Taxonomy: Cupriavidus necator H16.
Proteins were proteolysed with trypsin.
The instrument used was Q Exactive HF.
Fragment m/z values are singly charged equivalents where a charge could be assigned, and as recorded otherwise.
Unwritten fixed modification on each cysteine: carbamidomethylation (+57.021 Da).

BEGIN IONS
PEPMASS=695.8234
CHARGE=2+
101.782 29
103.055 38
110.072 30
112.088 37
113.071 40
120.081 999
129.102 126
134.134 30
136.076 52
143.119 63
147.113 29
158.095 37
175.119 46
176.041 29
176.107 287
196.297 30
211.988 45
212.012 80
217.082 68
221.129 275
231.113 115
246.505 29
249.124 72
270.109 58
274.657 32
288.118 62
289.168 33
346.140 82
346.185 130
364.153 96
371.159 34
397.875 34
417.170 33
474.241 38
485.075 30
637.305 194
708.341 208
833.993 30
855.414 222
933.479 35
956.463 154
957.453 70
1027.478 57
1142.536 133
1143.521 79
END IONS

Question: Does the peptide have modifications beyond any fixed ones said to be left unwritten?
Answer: The answer is no.

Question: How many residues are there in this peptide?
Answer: The peptide is 13 residues long.

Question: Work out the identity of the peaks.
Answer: 175.119: y1 +R, 346.185: y4 +GGG, 474.241: y5 +Q, 637.305: y6 +Y, 708.341: y7 +A, 855.414: y8 +F, 956.463: y9 +T, 1142.536: y11 +DA, 249.124: b2 +FT, 364.153: b3 +D, 158.095: y1-NH3, 231.113: b2-H2O, 346.140: b3-H2O, 417.170: b4-H2O, 221.129: a2, 217.082: TD internal, 270.109: TDA-H2O internal, 288.118: TDA internal, 112.088: immonium R-NH3, 120.081: immonium F, 136.076: immonium Y

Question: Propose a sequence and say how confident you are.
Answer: FTDATFAYQGGGR [99%]

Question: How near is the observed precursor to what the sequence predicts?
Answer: The m/z should be 695.8229 in theory, so the error is +0.7 ppm.

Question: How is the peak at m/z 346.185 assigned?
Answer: m/z 346.185 is due to y4, that is, the last 4 residues (GGGR), charge 1+.

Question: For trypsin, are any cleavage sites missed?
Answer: The peptide contains none.

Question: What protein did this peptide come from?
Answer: Thymidylate kinase (tmk, Q0KBC0), residues 96 to 108.